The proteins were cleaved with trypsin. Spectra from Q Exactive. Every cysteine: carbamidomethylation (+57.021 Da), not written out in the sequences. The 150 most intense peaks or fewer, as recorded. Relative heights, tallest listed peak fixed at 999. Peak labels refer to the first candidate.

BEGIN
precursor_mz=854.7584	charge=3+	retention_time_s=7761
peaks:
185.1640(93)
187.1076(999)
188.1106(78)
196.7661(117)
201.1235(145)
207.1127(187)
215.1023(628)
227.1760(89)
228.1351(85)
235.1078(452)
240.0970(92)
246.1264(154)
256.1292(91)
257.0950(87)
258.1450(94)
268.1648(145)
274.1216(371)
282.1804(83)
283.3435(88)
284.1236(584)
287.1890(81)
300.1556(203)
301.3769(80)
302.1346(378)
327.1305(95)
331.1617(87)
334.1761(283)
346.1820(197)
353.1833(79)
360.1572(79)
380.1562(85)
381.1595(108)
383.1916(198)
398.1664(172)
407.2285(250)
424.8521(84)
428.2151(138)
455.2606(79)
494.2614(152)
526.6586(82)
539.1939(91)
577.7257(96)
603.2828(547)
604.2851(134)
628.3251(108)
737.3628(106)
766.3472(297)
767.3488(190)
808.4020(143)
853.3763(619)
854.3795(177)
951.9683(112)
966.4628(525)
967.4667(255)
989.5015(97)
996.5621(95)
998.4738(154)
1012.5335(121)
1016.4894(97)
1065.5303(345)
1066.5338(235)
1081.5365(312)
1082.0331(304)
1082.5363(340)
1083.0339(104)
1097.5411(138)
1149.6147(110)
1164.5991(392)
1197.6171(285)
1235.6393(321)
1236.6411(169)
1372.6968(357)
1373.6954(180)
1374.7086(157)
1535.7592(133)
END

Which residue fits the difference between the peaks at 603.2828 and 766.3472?
The gap amounts to 163.0644; the matching residue is tyrosine (Y) at residue mass 163.0633.

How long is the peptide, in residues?
The peptide has 24 residues.

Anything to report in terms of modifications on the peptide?
No, none.

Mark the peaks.
346.1820,y3 +GNR
603.2828,y6 +GAE
766.3472,y7 +Y
966.4628,y9 +LS
1065.5303,y10 +V
1164.5991,y11 +V
1235.6393,y12 +A
1372.6968,y13 +H
1535.7592,y14 +Y
1081.5365,y20^2
215.1023,b2 +DV
302.1346,b3 +S
284.1236,b3-H2O
383.1916,b4-H2O
187.1076,a2
201.1235,internal LS
207.1127,internal AY-CO
235.1078,internal AY
300.1556,internal GEL
428.2151,internal GELQ
188.1106,a2 M+1
604.2851,y6 M+1
767.3488,y7 M+1
967.4667,y9 M+1
1066.5338,y10 M+1
1082.0331,y20^2 M+1
1082.5363,y20^2 M+2
1083.0339,y20^2 M+3
1236.6411,y12 M+1
1373.6954,y13 M+1
1374.7086,y13 M+2

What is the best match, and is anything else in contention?
- DVSVGELQQAYHAVVLSYGAEGNR, near certain

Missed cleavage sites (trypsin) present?
There are none.

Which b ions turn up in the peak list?
b2 and b3.

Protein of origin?
NADPH:adrenodoxin oxidoreductase, mitochondrial (fdxr, A0A8C4DV11), residues 124 to 147.

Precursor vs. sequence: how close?
Error +0.9 ppm vs. calculated m/z 854.7576.